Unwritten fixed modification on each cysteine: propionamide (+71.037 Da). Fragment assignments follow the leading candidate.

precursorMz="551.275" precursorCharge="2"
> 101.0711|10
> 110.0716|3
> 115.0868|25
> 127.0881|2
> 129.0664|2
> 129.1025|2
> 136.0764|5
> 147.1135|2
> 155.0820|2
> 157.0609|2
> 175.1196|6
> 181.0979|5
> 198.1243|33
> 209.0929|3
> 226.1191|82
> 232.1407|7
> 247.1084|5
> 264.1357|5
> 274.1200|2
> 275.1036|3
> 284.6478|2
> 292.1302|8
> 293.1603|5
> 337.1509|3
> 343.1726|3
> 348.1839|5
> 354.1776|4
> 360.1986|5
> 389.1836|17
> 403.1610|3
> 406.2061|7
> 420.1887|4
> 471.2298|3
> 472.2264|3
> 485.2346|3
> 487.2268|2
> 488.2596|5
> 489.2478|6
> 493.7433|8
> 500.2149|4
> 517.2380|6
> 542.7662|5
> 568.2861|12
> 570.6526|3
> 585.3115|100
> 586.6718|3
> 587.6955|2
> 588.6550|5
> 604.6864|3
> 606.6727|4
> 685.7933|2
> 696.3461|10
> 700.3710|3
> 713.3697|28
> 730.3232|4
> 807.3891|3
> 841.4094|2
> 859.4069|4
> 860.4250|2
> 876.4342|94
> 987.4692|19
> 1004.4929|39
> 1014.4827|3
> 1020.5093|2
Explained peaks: immonium Q 101.0711, immonium Y 136.0764, y1 175.1196, a2 198.1243, b2-NH3 209.0929, b2 226.1191, y2 232.1407, internal QY-CO 264.1357, y5-NH3²⁺ 284.6478, internal QY 292.1302, y5²⁺ 293.1603, y3-NH3 343.1726, internal QPQ 354.1776, y3 360.1986, b3 389.1836, internal QYQ 420.1887, y4-NH3 471.2298, y4 488.2596, a4 489.2478, b4-NH3 500.2149, b4 517.2380, prec-NH3²⁺ 542.7662, y5-NH3 568.2861, y5 585.3115, y6-NH3 696.3461, y6 713.3697, y7-NH3 859.4069, y7 876.4342, y8-NH3 987.4692, y8 1004.4929
Putative IDs:
- PQYQPQQGR [0.99]
Modifications: none
Formula: C47H72N16O15
Calculated monoisotopic mass: 1100.5363 Da
Share of listed intensity explained: 80%
Bond coverage: 8 of 8
Precursor neutral mass: 1100.535 Da

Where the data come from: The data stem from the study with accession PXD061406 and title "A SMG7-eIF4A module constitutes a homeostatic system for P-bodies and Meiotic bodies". Material from Arabidopsis thaliana was analysed. Immunoprecipitation of MYC-tagged SMG7 from Arabidopsis tissues, with a wild-type control, to identify SMG7 interactors such as eIF4A. Each gel lane was cut into 30 bands analysed separately by LC-MS/MS. The peptides result from digestion with trypsin. Setup: LTQ Orbitrap Elite, HCD.